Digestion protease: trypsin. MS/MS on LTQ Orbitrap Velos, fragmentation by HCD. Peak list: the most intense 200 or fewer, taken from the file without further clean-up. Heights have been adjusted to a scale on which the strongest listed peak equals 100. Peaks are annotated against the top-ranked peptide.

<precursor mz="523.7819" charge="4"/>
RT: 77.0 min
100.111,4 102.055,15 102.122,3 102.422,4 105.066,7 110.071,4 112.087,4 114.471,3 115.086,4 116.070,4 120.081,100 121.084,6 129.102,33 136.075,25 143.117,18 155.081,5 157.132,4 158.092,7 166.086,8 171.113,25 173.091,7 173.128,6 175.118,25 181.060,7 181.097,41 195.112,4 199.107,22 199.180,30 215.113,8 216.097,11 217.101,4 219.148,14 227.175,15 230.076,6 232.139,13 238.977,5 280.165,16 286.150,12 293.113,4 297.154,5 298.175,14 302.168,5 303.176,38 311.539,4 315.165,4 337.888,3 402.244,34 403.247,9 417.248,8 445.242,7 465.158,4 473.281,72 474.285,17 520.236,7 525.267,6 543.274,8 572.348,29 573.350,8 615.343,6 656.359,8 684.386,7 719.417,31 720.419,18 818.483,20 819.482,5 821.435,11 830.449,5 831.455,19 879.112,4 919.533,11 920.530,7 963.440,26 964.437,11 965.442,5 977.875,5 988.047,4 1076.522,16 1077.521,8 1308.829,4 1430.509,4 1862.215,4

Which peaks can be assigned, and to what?
mz,ion
175.12,y(1)
232.14,y(2)
303.18,y(3)
402.24,y(4)
473.28,y(5)
572.35,y(6)
719.42,y(7)
818.48,y(8)
919.53,y(9)
963.44,b(9)
1076.52,b(10)
158.09,y(1)-NH3
215.11,y(2)-NH3
286.15,y(3)-NH3
143.12,internal GI-CO
171.11,internal GI
181.10,internal PT-H2O
199.11,internal PT
230.08,internal GDG
280.17,internal PTV-H2O
293.11,internal EY
298.18,internal PTV
417.25,internal VFVA
445.24,internal PTVF
465.16,internal YEGD
615.34,internal PTVFVA
102.06,imm. E
112.09,imm. R-NH3
120.08,imm. F
136.08,imm. Y
121.08,imm. F M+1
403.25,y(4) M+1
474.29,y(5) M+1
573.35,y(6) M+1
720.42,y(7) M+1
819.48,y(8) M+1
920.53,y(9) M+1
964.44,b(9) M+1
965.44,b(9) M+2
1077.52,b(10) M+1

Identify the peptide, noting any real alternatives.
IKAEYEGDGIPTVFVAVAGR [almost certain]

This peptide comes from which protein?
Bifunctional phosphoribosylaminoimidazole carboxylase/phosphoribosylaminoimidazole succinocarboxamide synthetase (PAICS, P22234), residues 312 to 331.

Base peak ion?
m/z 120.081 is identified as imm. F, representing the immonium ion of phenylalanine.